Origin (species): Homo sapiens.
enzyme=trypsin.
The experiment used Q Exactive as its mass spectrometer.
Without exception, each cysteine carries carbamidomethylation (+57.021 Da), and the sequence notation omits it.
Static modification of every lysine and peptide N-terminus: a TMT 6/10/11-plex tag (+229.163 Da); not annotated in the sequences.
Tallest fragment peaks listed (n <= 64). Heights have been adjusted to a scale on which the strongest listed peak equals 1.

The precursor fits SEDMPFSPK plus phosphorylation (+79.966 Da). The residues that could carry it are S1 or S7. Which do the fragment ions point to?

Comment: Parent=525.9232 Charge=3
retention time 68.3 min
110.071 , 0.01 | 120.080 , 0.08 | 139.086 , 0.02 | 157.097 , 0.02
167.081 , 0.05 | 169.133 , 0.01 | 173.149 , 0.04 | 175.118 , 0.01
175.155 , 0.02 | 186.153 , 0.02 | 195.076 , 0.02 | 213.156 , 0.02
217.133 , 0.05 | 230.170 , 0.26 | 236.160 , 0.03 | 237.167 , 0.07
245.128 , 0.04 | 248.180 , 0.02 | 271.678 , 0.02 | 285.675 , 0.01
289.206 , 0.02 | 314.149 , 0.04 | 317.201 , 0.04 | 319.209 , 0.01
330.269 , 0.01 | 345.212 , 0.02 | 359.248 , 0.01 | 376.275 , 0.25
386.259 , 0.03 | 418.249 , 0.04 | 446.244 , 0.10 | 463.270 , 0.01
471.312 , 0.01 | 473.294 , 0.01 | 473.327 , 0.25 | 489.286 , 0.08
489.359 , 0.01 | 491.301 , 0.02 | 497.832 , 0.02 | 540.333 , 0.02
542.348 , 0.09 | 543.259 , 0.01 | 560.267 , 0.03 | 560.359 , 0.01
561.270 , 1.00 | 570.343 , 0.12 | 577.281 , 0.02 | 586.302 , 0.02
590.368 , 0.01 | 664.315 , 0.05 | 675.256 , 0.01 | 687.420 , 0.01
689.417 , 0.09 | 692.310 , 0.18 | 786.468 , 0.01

The evidence from b(2) at 446.244, b(3) at 561.270 and b(4) at 692.310 fits S7 and not S1. S7 bears the modification, and the peptide is SEDMPFS(ph)PK.

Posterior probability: 99%
What each peak is: 561.27 -> b(3), 230.17 -> whole tag, 473.33 -> y(2), 376.28 -> y(1), 692.31 -> b(4), 446.24 -> b(2), 542.35 -> y(3)-H3PO4, 689.42 -> y(4)-H3PO4, 120.08 -> Imm-F, 237.17 -> y(2)(2+), 217.13 -> int(PF-CO), 664.32 -> a(4), 418.25 -> a(2), 317.20 -> b(1), 245.13 -> int(PF), 345.21 -> y(4)-H3PO4(2+), 271.68 -> y(3)-H3PO4(2+), 289.21 -> a(1), 543.26 -> b(3)-H2O, 786.47 -> y(5)-H3PO4, 359.25 -> y(1)-NH3